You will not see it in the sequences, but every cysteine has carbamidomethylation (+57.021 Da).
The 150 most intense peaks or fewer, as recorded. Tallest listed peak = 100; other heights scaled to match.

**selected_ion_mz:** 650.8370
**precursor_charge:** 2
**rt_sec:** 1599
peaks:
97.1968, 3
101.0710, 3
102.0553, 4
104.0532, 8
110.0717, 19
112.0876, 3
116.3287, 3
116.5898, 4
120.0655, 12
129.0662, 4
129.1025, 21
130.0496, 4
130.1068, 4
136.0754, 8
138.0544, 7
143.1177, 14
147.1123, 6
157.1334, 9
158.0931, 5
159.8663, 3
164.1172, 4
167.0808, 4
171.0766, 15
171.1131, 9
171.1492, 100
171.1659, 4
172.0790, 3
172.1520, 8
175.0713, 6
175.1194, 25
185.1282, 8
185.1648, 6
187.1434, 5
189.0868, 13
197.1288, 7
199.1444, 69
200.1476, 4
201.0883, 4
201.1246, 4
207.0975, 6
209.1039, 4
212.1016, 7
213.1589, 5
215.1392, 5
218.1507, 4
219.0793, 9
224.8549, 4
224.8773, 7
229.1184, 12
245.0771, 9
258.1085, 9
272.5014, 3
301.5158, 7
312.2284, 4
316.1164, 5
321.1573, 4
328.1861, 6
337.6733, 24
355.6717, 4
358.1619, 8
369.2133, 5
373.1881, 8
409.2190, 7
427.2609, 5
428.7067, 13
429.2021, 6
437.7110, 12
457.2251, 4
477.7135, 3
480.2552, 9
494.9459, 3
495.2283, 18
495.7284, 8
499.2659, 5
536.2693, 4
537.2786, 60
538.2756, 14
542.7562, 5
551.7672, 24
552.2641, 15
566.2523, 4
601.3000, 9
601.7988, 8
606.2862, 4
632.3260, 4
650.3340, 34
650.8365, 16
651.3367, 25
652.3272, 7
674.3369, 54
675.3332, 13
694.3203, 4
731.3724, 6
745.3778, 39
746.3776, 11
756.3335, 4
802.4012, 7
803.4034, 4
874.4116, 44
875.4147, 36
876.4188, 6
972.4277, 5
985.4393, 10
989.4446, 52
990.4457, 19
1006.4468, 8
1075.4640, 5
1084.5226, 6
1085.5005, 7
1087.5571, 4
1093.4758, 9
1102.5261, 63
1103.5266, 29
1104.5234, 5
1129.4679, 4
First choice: VVLDEAHGAAYR
Confidence in the match: very strong
Not ruled out: none close
Mods: none
Chemical formula: C57H89N17O18
Error: +1.8 ppm
Bond coverage: 10 of 11
Observed mass: 1299.659 Da
Order not shown by the fragments: A10-Y11
Ions assigned: [(101.0710, "int GA-CO"), (102.0553, "immonium E"), (110.0717, "immonium H"), (112.0876, "immonium R-NH3"), (129.0662, "int GA"), (136.0754, "immonium Y"), (158.0931, "y(1)-NH3"), (171.1492, "a(2)"), (172.1520, "a(2) 13C"), (175.1194, "y(1)"), (185.1648, "int VL-CO"), (199.1444, "b(2)"), (200.1476, "b(2) 13C"), (201.0883, "int EA"), (201.1246, "int LD-CO"), (209.1039, "int AH"), (213.1589, "int VL"), (229.1184, "int LD"), (245.0771, "int DE"), (312.2284, "b(3)"), (316.1164, "int DEA"), (321.1573, "y(2)-NH3"), (328.1861, "int VLD"), (337.6733, "y(6)^2"), (358.1619, "int LDE"), (373.1881, "y(7)^2"), (409.2190, "y(3)"), (427.2609, "b(4)"), (428.7067, "y(8)-H2O^2"), (429.2021, "y(8)-NH3^2"), (437.7110, "y(8)^2"), (480.2552, "y(4)"), (495.2283, "y(9)^2"), (495.7284, "y(9)^2 13C"), (537.2786, "y(5)"), (542.7562, "y(10)-H2O^2"), (551.7672, "y(10)^2"), (552.2641, "y(10)^2 13C"), (601.3000, "y(11)^2"), (601.7988, "y(11)^2 13C"), (650.8365, "precursor^2"), (651.3367, "precursor^2 13C"), (674.3369, "y(6)"), (745.3778, "y(7)"), (746.3776, "y(7) 13C"), (874.4116, "y(8)"), (875.4147, "y(8) 13C"), (876.4188, "y(8) 13C2"), (972.4277, "y(9)-NH3"), (989.4446, "y(9)"), (990.4457, "y(9) 13C"), (1084.5226, "y(10)-H2O"), (1085.5005, "y(10)-NH3"), (1102.5261, "y(10)"), (1103.5266, "y(10) 13C"), (1104.5234, "y(10) 13C2")]

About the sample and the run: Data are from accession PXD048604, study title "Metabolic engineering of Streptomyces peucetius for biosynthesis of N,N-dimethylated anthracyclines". The sample was taken from Streptomyces peucetius subsp. caesius. The enzyme used for digestion was trypsin. Acquisition: HCD on Q Exactive HF.